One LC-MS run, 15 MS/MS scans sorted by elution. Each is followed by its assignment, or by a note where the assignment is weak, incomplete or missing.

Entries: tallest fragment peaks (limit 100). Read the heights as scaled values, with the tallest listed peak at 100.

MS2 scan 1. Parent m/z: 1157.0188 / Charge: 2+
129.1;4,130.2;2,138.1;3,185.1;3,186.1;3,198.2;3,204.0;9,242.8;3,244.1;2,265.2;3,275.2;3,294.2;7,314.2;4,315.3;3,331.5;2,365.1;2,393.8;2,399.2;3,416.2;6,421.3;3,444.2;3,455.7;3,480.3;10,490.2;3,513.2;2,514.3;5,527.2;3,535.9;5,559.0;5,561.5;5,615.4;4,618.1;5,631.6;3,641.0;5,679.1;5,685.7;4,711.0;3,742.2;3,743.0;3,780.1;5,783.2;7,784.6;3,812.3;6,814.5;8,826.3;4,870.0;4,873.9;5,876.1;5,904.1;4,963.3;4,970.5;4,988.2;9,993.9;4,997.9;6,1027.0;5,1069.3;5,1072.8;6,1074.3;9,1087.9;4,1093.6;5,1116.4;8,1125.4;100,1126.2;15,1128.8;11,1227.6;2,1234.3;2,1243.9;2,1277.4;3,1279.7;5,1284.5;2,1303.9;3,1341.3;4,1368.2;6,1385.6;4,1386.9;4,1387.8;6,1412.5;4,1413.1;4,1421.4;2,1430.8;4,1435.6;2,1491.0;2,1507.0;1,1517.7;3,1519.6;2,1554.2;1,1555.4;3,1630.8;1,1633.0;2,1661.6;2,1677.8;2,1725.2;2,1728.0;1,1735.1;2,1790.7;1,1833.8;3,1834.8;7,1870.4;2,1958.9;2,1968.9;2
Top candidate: IAELEEERSQGSTSNSDWM(+15.99)K
Est. probability: 0.90
Labelled peaks:
1128.8 → y10
480.3 → y3
814.5 → b7
294.2 → y2
314.2 → b3
970.5 → b8
129.1 → y1-H2O
1430.8 → b13
1833.8 → b17
185.1 → b2
399.2 → a4
1517.7 → b14

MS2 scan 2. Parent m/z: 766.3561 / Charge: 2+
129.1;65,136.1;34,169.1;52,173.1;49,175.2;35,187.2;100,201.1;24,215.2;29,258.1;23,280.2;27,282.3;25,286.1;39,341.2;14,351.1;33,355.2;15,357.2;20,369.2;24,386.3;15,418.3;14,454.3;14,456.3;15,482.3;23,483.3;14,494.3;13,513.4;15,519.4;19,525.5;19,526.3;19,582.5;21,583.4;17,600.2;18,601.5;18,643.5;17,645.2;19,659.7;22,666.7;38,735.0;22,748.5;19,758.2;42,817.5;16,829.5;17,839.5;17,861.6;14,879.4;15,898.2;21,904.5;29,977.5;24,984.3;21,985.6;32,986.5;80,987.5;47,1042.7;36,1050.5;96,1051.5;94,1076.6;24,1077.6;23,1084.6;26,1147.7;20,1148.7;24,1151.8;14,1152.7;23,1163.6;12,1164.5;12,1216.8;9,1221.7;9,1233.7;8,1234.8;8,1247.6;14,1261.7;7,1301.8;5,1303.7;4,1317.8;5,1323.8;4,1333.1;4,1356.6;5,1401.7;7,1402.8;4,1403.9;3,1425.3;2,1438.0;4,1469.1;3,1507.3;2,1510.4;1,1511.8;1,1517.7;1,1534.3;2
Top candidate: EAPALPNETAM(+15.99)SER
Est. probability: 0.98
Labelled peaks:
1050.5 → y9
173.1 → a2
758.2 → precursor-NH3++
286.1 → y2-H2O
666.7 → y12++
175.2 → y1
351.1 → b4-H2O
280.2 → b3-H2O
977.5 → b10-NH3
201.1 → b2
369.2 → b4
482.3 → b5
582.5 → y10++
839.5 → y7
341.2 → a4
454.3 → a5
1163.6 → y10
1234.8 → y11

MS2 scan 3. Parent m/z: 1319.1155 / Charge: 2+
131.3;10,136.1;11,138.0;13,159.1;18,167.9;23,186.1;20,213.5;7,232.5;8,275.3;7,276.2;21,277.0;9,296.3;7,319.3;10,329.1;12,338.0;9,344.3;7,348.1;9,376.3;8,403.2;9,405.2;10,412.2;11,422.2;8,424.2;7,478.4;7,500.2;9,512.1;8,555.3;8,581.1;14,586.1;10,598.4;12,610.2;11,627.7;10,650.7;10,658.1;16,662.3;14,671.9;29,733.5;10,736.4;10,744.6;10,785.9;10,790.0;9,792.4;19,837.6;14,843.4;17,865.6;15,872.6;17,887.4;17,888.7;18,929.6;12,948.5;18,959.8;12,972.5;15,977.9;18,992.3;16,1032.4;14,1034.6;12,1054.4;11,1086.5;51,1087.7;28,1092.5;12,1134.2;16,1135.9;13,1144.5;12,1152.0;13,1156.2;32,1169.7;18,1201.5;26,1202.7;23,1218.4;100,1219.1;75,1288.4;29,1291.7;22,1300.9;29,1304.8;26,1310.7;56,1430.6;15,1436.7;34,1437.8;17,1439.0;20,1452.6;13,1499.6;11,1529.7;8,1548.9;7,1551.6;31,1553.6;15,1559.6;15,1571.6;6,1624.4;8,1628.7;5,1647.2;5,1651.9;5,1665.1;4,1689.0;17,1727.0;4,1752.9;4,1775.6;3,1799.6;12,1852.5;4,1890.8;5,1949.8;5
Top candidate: SDISERPSVDDVESETGSTGALETR
Est. probability: 0.98
Labelled peaks:
1218.4 → y23++
1086.5 → b10
1436.7 → y14
1551.6 → y15
1201.5 → b11
276.2 → y2
1437.8 → y14 isotope
1499.6 → b14-NH3
650.7 → b12++
405.2 → y3
403.2 → b4
1890.8 → b18
1628.7 → b15-NH3
1949.8 → y19

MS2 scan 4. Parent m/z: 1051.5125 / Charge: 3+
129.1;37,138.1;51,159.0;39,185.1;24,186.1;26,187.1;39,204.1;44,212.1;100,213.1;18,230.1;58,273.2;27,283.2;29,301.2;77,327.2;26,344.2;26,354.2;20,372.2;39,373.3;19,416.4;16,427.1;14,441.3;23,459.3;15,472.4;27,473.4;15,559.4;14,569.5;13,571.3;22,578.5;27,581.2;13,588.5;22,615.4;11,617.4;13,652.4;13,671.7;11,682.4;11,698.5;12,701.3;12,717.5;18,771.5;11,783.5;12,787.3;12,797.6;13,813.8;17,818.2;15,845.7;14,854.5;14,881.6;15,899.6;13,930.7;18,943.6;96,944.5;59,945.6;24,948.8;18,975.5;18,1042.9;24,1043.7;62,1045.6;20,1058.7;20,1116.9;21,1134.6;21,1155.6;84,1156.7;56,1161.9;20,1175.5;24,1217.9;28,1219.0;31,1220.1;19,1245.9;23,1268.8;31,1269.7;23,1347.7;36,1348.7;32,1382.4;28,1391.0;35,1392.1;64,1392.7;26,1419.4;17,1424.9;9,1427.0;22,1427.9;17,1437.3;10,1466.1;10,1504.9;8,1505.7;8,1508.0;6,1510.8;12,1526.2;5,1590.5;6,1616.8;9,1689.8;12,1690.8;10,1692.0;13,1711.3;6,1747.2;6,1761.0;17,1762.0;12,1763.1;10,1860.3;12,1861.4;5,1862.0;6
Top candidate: ASAAASGTTSSSNTVVAGQDSFPDPEESKILK
Est. probability: 0.99
Labelled peaks:
212.1 → b3-H2O
943.6 → y8
1155.6 → y10
301.2 → b4
944.5 → y8 isotope
230.1 → b3
1156.7 → y10 isotope
372.2 → b5
187.1 → y3++ or b5++
159.0 → b2
129.1 → y1-H2O
1347.7 → y26++
1391.0 → b29++ or y27++
1268.8 → y24++
283.2 → b4-H2O
578.5 → y10++
273.2 → a4
472.4 → y8++
344.2 → a5
1392.7 → b16
441.3 → b6-H2O
588.5 → y5
1427.0 → y28++
1058.7 → y9
1045.6 → precursor-H2O+++
354.2 → b5-H2O
373.3 → y3
930.7 → y17++
717.5 → y6
1761.0 → y16
459.3 → b6
617.4 → b8
783.5 → y22+++
1762.0 → y16 isotope
1689.8 → y15
787.3 → b10-H2O
1690.8 → y15 isotope
1504.9 → y13
1505.7 → y13 isotope

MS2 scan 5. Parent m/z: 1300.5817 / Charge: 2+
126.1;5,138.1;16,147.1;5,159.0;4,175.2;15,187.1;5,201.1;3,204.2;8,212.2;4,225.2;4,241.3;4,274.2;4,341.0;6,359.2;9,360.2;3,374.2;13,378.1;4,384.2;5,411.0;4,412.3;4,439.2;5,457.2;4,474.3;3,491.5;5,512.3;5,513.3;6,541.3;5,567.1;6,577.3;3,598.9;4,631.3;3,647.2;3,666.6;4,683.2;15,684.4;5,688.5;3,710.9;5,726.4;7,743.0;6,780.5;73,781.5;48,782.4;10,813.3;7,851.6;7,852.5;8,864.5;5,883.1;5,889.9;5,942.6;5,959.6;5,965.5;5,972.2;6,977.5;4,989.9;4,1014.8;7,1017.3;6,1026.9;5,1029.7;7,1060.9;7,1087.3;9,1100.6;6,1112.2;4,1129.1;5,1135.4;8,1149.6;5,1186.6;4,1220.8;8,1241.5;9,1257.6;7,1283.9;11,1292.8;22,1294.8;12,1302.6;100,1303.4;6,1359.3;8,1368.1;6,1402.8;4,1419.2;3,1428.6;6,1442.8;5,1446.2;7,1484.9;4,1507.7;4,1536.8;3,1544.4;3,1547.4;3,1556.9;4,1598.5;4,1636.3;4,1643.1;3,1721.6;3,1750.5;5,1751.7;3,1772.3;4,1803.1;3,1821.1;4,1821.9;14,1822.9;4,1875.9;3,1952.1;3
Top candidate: WESHGESSSELDEYLAPPPDAQR
Est. probability: 0.90
Labelled peaks:
780.5 → y7
683.2 → y6
175.2 → y1
374.2 → y3
813.3 → b7
726.4 → b6
851.6 → y8
743.0 → y13++
512.3 → a4
684.4 → y6 isotope
1484.9 → y13

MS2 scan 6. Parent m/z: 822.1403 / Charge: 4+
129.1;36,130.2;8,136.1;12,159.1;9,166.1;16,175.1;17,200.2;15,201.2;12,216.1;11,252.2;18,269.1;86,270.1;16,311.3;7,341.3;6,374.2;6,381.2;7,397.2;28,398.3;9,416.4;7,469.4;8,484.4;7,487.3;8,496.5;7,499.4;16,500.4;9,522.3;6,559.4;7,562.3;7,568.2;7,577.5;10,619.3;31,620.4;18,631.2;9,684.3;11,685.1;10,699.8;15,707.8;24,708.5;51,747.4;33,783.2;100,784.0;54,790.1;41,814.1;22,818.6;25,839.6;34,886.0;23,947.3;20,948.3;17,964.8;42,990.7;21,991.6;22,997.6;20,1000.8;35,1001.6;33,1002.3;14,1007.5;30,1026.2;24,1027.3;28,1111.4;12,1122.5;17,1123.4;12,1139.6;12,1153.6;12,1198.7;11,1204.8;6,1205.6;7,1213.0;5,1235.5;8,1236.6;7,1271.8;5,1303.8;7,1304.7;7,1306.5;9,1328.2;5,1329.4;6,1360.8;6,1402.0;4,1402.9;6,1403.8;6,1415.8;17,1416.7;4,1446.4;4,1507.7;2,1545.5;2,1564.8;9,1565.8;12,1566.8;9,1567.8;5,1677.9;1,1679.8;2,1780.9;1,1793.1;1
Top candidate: MHQSFDFDGGIASSKLPGQEGVHIQPMSER
Est. probability: 0.99
Labelled peaks:
783.2 → y14++
269.1 → b2
839.6 → y15++
747.4 → y6
619.3 → y5
397.2 → b3
1026.2 → y19++
886.0 → y25+++
990.7 → y18++
997.6 → y8
947.3 → y17++
175.1 → y1
1122.5 → b10
499.4 → y8++
1123.4 → b10 isotope
1111.4 → y21++
1139.6 → y22++
1153.6 → y10
577.5 → y10++
631.2 → b5
1564.8 → y14
398.3 → b3 isotope
1306.5 → b12
1235.5 → b11
1236.6 → b11 isotope
484.4 → b4
522.3 → y4
1204.8 → b23-H2O++
1328.2 → y25++
1402.0 → y26++
1677.9 → y15

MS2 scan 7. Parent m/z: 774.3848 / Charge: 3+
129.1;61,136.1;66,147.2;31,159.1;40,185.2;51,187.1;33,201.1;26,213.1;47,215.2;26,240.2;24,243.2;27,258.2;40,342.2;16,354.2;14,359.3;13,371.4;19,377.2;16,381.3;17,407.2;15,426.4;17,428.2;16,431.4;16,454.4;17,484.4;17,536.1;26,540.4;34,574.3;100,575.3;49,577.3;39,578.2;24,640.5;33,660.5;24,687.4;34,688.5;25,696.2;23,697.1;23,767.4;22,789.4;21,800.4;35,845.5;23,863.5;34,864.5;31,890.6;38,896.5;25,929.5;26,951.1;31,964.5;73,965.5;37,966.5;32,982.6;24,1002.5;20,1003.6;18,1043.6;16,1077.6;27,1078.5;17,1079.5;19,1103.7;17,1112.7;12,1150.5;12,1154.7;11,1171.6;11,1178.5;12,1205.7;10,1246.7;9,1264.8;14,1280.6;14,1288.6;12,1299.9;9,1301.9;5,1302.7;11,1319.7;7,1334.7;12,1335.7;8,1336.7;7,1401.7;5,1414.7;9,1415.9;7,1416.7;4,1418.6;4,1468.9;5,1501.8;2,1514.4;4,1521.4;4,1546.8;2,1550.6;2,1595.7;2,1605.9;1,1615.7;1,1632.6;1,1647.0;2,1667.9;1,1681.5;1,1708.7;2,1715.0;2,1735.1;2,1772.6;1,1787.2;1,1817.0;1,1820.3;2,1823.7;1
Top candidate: M(+15.99)AGMKESQISAEIELLPTNDK
Est. probability: 0.55
Other candidates: MAGM(+15.99)KESQISAEIELLPTNDK, 0.40
Labelled peaks (first sequence):
574.3 → y5
964.5 → b18-H2O++ or a9
129.1 → y1-H2O
575.3 → y5 isotope
800.4 → y7
687.4 → y6
540.4 → b10++
640.5 → b12++
147.2 → y1
929.5 → y8
201.1 → b2-H2O
697.1 → b13++
1079.5 → b10
407.2 → b4
359.3 → y3-NH3
1150.5 → b11
1171.6 → y10

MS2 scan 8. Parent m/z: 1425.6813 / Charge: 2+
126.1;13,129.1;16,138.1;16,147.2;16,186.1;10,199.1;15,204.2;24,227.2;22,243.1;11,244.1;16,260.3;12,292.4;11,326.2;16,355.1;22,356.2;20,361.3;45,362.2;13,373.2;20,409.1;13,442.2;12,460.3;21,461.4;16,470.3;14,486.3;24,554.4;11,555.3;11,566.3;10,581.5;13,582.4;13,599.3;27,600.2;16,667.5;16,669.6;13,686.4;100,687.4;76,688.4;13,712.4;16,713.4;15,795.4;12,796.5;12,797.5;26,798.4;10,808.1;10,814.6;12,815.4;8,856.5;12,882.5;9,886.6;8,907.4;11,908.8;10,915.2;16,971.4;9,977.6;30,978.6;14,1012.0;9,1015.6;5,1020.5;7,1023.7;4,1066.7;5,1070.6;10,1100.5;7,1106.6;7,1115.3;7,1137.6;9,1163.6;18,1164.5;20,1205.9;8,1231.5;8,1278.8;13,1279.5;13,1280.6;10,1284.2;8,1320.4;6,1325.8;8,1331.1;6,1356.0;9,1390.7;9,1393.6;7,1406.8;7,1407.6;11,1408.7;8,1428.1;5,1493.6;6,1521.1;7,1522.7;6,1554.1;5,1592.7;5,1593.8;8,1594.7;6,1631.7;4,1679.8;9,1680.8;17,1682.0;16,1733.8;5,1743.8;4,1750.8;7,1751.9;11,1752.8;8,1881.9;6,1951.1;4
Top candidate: ILEENITSAEASGEQDGEYQPEVTLK
Est. probability: 0.99
Labelled peaks:
686.4 → y6
361.3 → y3
977.6 → y8
599.3 → b5
227.2 → b2
460.3 → y4
1163.6 → y10
129.1 → y1-H2O
712.4 → b6
147.2 → y1
199.1 → a2
978.6 → y8 isotope
582.4 → b5-NH3
362.2 → y3 isotope
796.5 → y7-H2O or b7-NH3
814.6 → y7
795.4 → b7-H2O
260.3 → y2
243.1 → y2-NH3
1679.8 → y15
882.5 → b8-H2O
971.4 → b9
815.4 → y7 isotope
1750.8 → y16
1106.6 → y9
1406.8 → y12
1100.5 → b10
1592.7 → y14
1733.8 → y16-NH3

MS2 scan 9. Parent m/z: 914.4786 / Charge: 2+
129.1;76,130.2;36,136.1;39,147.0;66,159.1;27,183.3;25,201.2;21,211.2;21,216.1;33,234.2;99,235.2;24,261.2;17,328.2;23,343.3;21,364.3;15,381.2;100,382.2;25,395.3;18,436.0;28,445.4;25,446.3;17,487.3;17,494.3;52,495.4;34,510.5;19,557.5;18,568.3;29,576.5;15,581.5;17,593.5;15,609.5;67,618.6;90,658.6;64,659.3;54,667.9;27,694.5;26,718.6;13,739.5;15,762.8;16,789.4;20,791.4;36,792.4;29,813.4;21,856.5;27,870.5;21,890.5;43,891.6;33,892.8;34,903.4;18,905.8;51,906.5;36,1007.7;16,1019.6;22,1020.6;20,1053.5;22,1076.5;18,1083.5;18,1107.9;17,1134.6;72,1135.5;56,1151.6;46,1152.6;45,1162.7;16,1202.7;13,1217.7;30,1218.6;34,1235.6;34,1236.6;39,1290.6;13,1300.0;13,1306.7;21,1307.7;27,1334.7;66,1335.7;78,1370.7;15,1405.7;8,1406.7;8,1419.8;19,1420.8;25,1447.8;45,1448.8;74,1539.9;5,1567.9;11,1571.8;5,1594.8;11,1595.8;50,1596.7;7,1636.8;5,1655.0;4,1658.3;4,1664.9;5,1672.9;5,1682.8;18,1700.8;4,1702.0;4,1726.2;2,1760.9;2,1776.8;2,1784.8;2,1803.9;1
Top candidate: RGELTAYVEDTVLFSK
Est. probability: 0.99
Labelled peaks:
381.2 → y3
234.2 → y2
618.6 → b11++
129.1 → a1
1134.6 → b10
147.0 → y1
1334.7 → b12
1135.5 → b10 isotope
494.3 → y4
905.8 → precursor-H2O++
1447.8 → b13
890.5 → b8
136.1 → imm Y
791.4 → b7
1235.6 → b11
1218.6 → b11-NH3
667.9 → b12++
694.5 → y6
382.2 → y3 isotope
1019.6 → b9
343.3 → b3
1306.7 → a12
510.5 → b9++ or y9-H2O++
593.5 → y5
364.3 → y3-NH3
1594.8 → b14
1664.9 → b15-NH3
1655.0 → y15-NH3

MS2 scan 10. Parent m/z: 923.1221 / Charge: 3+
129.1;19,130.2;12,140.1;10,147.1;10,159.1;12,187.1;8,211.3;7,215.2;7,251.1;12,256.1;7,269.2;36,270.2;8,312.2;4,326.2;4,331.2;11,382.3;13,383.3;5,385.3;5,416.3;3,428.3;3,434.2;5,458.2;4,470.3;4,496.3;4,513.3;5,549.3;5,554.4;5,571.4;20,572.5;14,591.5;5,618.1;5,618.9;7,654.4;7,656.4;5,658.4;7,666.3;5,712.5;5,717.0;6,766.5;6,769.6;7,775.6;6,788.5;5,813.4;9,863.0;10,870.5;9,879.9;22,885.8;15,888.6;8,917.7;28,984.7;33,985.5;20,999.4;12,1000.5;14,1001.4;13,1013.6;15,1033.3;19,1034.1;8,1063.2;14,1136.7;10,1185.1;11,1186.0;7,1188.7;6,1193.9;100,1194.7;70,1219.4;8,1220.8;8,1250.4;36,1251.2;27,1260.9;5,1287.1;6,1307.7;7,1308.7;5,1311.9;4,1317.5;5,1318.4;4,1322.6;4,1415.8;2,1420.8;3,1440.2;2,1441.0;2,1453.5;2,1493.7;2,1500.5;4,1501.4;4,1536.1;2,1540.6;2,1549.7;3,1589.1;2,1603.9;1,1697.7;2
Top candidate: SSRPPEIREEEVQSVEDGVFDIHL
Est. probability: 0.99
Labelled peaks:
1193.9 → b21++
1250.4 → b22++
269.2 → y2
984.7 → b17++
879.9 → b23+++
382.3 → y3
251.1 → y2-H2O
1185.1 → b21-NH3++ or b21-H2O++
331.2 → b3
147.1 → a2
813.4 → b14++ or y21+++
1219.4 → y21++
769.6 → b13++
654.4 → b6
383.3 → y3 isotope
591.5 → b10++
458.2 → y8++
428.3 → b4

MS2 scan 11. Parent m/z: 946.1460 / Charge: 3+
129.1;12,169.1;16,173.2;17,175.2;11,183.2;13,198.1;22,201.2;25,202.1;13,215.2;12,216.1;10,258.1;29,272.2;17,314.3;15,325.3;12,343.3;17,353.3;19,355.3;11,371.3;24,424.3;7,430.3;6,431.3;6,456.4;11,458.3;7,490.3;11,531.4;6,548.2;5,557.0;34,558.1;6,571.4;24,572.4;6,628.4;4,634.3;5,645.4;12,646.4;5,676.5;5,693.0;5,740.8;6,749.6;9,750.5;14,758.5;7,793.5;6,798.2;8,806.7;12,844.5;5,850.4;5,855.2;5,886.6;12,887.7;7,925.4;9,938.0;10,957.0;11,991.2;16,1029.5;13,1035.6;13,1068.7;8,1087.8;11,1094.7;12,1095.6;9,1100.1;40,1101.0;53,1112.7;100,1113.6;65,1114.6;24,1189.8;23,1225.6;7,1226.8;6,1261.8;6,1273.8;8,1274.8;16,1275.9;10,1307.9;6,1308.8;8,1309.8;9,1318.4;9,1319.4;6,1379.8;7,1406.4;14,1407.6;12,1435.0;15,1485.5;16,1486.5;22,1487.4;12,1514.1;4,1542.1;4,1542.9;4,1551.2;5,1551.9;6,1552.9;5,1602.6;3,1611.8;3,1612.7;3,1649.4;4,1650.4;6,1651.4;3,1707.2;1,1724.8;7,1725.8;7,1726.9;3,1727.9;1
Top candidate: NSSGLGFSFSREDNLIPEQINGSIVR
Est. probability: 0.99
Labelled peaks:
1112.7 → y10
1113.6 → y10 isotope
557.0 → y10++
1189.8 → y21++
272.2 → b3-NH3
1274.8 → y23++
806.7 → b15++
886.6 → y8
645.4 → y6
175.2 → y1
1087.8 → y19++ or b20-H2O++
456.4 → y4-H2O
1318.4 → y24++
887.7 → y8 isotope
758.5 → y7
1724.8 → b16
1725.8 → b16 isotope
531.4 → y5
793.5 → y21+++
740.8 → b14-H2O++
693.0 → b13++
646.4 → y6 isotope
628.4 → y6-NH3
1611.8 → b15
1612.7 → b15 isotope

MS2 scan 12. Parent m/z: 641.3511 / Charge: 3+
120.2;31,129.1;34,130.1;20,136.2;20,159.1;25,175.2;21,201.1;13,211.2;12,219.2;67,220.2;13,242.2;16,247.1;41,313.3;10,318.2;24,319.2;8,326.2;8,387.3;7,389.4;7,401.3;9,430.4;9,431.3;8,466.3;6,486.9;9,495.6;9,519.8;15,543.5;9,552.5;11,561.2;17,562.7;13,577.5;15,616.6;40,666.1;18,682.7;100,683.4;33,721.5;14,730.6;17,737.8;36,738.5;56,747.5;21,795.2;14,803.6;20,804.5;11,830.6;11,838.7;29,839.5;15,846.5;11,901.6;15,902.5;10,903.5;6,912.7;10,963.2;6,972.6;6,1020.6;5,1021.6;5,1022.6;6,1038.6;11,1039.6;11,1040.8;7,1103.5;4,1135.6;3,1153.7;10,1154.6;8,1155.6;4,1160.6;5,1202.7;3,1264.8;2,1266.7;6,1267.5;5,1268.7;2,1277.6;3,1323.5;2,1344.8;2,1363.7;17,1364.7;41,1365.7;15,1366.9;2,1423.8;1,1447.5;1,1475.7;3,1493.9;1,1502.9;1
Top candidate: VFALQPLDHEELELLR
Est. probability: 0.99
Labelled peaks:
682.7 → y11++
219.2 → a2
247.1 → b2
120.2 → imm F
838.7 → y14++
318.2 → b3
175.2 → y1
1363.7 → y11
519.8 → y8++
577.5 → y9++
901.6 → y7
201.1 → y3++
1038.6 → y8
902.5 → y7 isotope
1153.7 → y9
401.3 → y3
1154.6 → y9 isotope
1266.7 → y10
1021.6 → b9
1020.6 → y8-H2O
1267.5 → y10 isotope
1135.6 → y9-H2O

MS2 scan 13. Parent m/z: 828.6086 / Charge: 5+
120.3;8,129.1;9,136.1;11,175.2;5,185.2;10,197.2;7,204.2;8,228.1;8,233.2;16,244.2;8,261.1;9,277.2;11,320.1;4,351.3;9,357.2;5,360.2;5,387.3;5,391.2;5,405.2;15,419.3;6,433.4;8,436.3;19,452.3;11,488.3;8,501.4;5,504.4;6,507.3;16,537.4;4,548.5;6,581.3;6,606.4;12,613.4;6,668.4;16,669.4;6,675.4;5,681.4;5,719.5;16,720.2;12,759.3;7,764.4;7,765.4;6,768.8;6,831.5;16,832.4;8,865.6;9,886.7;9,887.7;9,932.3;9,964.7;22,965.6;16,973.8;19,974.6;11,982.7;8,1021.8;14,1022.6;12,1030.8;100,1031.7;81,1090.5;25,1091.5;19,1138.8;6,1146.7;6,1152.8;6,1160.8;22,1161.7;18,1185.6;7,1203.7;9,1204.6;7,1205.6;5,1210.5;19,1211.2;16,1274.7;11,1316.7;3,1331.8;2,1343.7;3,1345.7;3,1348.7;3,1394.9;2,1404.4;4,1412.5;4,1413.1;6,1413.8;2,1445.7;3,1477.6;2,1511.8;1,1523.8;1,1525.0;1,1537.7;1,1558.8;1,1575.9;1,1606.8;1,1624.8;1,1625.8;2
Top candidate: KGHITGLTGVMEFREDSSNPYVQFEILGTTYSETFGK
Est. probability: 0.99
Labelled peaks:
1030.8 → b19++
1090.5 → y10
1160.8 → b21++
964.7 → b18-H2O++ or b10
1210.5 → b22++
436.3 → b4
1091.5 → y10 isotope
973.8 → b18++
668.4 → y6
831.5 → y7
452.3 → y4
136.1 → imm Y
129.1 → y1-H2O
351.3 → y3
886.7 → b16++
865.6 → b9
1203.7 → y11
932.3 → y8
120.3 → imm F
832.4 → y7 isotope
433.4 → b9++
204.2 → y2
1185.6 → y11-H2O
1204.6 → y11 isotope
764.4 → b14++
419.3 → b4-NH3
669.4 → y6 isotope
581.3 → y5
548.5 → b11++
1412.5 → b25++
537.4 → b5
1316.7 → y12
1445.7 → y13
1343.7 → a13

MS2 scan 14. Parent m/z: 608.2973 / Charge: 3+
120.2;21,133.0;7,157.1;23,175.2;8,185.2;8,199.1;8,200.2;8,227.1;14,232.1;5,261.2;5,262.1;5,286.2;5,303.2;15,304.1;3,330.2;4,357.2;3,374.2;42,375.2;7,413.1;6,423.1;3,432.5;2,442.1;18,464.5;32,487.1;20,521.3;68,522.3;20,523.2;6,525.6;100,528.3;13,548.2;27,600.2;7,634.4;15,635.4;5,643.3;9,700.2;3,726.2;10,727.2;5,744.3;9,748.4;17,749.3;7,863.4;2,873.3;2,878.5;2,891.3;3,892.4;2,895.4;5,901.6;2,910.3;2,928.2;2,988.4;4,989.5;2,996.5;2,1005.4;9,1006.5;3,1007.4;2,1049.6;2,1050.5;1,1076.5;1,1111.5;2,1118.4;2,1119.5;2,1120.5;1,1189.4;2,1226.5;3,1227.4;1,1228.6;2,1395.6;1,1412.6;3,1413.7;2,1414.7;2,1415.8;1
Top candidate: ALPEWDDTFNIFAAGR
Est. probability: 0.99
Labelled peaks:
521.3 → y5
374.2 → y4
464.5 → b8++
157.1 → y1-H2O or a2
120.2 → imm F
522.3 → y5 isotope
748.4 → y7
634.4 → y6
303.2 → y3
643.3 → b11-H2O++ or b11-NH3++
175.2 → y1
185.2 → b2
749.3 → y7 isotope
375.2 → y4 isotope
232.1 → y2
286.2 → y3-NH3
635.4 → y6 isotope
895.4 → y8
261.2 → y5++
1226.5 → y11
1412.6 → y12
357.2 → y4-NH3
996.5 → y9
1189.4 → b10
878.5 → y8-NH3
1111.5 → y10
1413.7 → y12 isotope
1227.4 → y11 isotope

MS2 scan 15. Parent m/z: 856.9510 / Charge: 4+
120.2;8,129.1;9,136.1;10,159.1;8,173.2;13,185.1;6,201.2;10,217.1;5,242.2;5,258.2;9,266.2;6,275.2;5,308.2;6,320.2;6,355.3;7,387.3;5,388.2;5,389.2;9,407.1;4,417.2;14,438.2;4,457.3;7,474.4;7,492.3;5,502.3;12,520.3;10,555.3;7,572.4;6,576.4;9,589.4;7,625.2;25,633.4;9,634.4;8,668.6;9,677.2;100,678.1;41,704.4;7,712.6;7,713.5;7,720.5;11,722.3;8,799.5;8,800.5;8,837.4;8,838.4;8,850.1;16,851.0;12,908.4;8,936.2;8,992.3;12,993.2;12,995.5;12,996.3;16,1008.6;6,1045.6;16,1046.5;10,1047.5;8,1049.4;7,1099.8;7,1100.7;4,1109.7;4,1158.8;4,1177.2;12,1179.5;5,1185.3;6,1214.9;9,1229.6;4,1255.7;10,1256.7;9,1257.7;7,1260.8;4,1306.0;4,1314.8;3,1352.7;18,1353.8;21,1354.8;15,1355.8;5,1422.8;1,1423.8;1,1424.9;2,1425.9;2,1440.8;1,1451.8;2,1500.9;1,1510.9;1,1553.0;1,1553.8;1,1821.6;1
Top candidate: DGFSLISPPAPFLVDAVTSSAPPLPEDSTLKQK
Est. probability: 0.98
Labelled peaks:
677.2 → y12++
1352.7 → y12
1045.6 → y9
850.1 → y16++
173.2 → b2
502.3 → b5-H2O
992.3 → y19++ or b20-H2O++
720.5 → b7
520.3 → b5
1046.5 → y9 isotope
1255.7 → y11
258.2 → y2-NH3
389.2 → b4-H2O
1256.7 → y11 isotope
129.1 → y1-H2O
633.4 → b6
799.5 → b8-H2O or y15++
120.2 → imm F
712.6 → y13++
704.4 → y6
320.2 → b3
275.2 → y2
492.3 → a5
407.1 → b4
1229.6 → b12
1158.8 → y10
1314.8 → a13
1510.9 → y14

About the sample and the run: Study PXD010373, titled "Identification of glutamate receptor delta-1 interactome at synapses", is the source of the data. The sample was sourced from Mus musculus. Sample conditions: strain: Swiss; material: brain synaptic membrane fraction; time: postnatal day 15; extract: immunoprecipitation, on-bead tryptic digest. Protease: trypsin. Instrument and fragmentation method: Orbitrap Fusion Lumos, HCD. Expect fragment mass errors of up to 0.5 m/z.